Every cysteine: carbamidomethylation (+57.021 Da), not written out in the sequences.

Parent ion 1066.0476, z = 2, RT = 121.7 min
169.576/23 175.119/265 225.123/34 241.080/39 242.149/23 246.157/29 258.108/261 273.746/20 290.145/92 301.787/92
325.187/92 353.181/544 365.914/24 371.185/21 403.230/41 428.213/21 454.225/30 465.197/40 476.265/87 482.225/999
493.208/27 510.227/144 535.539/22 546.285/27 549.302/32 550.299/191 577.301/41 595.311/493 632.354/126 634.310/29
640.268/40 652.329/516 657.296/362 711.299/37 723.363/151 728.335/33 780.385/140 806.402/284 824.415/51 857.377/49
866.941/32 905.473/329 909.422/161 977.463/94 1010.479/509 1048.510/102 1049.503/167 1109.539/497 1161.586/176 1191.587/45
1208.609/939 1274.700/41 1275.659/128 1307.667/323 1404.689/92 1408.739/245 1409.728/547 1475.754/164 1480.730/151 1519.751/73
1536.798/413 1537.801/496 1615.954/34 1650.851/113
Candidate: [Glu->pyro-Glu]-ELQELGATVVVTETEFLDR (prob. 75%); or none of these (prob. 25%)
Neutral mass: 2130.081 Da
Fragment ions: 175.12 (y1); 225.12 (b2); 242.15 (int(LQ)); 258.11 (int(QE)); 290.15 (y2); 325.19 (a3); 353.18 (b3); 403.23 (y3); 428.21 (int(QELG)); 465.20 (b4-NH3); 482.23 (b4); 550.30 (y4); 577.30 (b5-H2O); 595.31 (b5); 634.31 (b6-H2O); 652.33 (b6); 723.36 (b7); 780.39 (y6); 806.40 (b8-H2O); 824.42 (b8); 905.47 (b9-H2O); 909.42 (y7); 1010.48 (y8); 1109.54 (y9); 1191.59 (y10-NH3); 1208.61 (y10); 1307.67 (y11); 1408.74 (y12); 1519.75 (y14-NH3); 1536.80 (y14); 1537.80 (y14 isotope)

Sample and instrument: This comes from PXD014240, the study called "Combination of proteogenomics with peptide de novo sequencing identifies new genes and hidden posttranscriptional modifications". Material from Sordaria macrospora was analysed. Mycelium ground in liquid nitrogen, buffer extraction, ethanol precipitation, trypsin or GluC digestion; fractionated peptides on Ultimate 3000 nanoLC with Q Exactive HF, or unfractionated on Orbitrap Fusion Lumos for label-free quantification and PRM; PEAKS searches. Recorded for this sample: strain: R19027 (wild type); genotype: wild type; genome: PRJNA391581; material: mycelium; time: 7 days; medium: BMM liquid medium; method: trypsin digestion, pH 8. Protein cleavage by trypsin.